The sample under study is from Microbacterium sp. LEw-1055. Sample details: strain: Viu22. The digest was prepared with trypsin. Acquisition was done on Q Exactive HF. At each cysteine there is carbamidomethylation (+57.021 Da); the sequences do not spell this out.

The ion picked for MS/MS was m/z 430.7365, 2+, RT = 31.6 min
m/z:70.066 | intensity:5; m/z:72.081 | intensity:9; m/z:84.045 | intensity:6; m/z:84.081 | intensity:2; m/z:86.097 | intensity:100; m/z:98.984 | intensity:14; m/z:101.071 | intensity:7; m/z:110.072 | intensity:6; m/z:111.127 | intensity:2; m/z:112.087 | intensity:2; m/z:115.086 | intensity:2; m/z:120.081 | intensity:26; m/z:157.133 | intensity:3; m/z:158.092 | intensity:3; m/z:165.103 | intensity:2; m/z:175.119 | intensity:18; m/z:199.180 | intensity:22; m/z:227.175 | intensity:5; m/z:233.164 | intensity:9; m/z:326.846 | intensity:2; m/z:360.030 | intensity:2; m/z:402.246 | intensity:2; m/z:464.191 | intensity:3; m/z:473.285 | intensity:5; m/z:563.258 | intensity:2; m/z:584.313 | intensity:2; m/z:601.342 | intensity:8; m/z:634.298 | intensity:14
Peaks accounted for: [(175.12, "y1 +R"), (464.19, "y3 +CE"), (563.26, "y4 +V"), (634.30, "y5 +A"), (227.18, "b2 +LL"), (158.09, "y1-NH3"), (199.18, "a2"), (72.08, "imm(V)"), (84.05, "imm(E-H2O)"), (86.10, "imm(L/I)"), (112.09, "imm(R-NH3)")]
Peptide matches: {"LLAVCER": "very likely"}
Modified residues: only the fixed ones
Calculated mass: 859.4586 Da
Mass error: -0.1 ppm
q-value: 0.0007
Order not shown by the fragments: C5-E6